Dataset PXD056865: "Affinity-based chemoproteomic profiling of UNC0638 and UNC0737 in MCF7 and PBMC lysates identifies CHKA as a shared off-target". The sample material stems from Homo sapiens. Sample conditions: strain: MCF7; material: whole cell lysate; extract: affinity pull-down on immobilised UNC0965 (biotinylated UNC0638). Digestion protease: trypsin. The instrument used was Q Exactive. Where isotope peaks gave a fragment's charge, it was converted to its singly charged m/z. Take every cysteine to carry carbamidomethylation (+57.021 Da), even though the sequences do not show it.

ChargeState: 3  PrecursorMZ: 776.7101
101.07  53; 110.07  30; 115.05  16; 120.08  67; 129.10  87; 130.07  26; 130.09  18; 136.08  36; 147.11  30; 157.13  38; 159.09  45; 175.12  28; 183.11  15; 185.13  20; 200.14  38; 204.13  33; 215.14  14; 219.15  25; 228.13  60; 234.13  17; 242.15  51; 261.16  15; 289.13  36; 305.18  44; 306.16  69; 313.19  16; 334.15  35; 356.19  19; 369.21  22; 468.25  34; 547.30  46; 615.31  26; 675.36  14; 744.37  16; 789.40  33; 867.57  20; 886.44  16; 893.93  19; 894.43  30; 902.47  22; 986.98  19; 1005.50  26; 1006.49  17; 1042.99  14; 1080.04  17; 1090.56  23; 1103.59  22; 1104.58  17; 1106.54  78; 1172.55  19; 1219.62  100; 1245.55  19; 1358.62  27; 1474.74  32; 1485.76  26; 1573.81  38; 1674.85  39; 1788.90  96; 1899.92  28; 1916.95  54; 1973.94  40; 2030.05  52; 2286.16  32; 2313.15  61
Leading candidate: (carb)-AIQWGEDGRPFHYLFYTGK
ID confidence: 0.85
Elemental formula: C110H150N28O29
Bonds covered: 10 of 18
Species: Homo sapiens
Neutral mass: 2327.108 Da
Residues the ladder does not order: G5-D7, G8-L14
Peak annotations: 101.07 Imm-Q, 110.07 Imm-H, 115.05 b1, 120.08 Imm-F, 129.10 y1-H2O, 130.09 y1-NH3, 136.08 Imm-Y, 147.11 y1, 159.09 Imm-W, 200.14 a2, 204.13 y2, 228.13 b2, 305.18 y3, 356.19 b3, 468.25 y4, 615.31 y5, 893.93 y15²⁺, 894.43 y15²⁺ iso1, 986.98 y16²⁺, 1485.76 y12